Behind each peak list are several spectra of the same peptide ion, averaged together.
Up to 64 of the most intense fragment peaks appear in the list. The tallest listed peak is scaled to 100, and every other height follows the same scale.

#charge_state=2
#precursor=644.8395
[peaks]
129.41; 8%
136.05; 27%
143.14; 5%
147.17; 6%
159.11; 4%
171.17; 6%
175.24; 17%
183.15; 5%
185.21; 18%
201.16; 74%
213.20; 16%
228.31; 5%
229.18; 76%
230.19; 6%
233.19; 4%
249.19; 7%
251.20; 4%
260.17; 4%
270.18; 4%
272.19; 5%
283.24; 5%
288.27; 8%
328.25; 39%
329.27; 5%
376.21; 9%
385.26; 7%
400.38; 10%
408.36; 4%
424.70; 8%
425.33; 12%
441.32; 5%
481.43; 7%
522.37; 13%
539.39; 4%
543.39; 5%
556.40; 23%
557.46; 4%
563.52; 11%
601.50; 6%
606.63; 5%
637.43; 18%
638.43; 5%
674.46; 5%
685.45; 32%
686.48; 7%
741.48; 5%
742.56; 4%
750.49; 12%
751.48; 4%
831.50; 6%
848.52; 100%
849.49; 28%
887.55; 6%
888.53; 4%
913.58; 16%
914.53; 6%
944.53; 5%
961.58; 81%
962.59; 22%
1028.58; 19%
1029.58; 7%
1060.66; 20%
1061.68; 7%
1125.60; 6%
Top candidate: DLVIYEMHLR
Conf.: 99%
Other candidates: nothing close
Mods: none
Chemical formula: C58H93N15O16S
Calculated monoisotopic mass: 1287.6645 Da
Backbone bonds with an ion: 8 of 9
Organism: Zea mays
Order not shown by the fragments: D1-L2
Fragment annotation:
mz,ion
175.24,y1
288.27,y2
425.33,y3
556.40,y4
685.45,y5
848.52,y6
961.58,y7
481.43,y7²⁺
1060.66,y8
229.18,b2
328.25,b3
441.32,b4
270.18,y2-H2O
408.36,y3-NH3
539.39,y4-NH3
831.50,y6-NH3
944.53,y7-NH3
201.16,a2
136.05,imm. Y
557.46,y4 13C
686.48,y5 13C
849.49,y6 13C
962.59,y7 13C
1061.68,y8 13C

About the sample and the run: Sample organism: Zea mays. Note that fragmentation was by HCD. The fragment scans are low resolution (about ±0.5 m/z).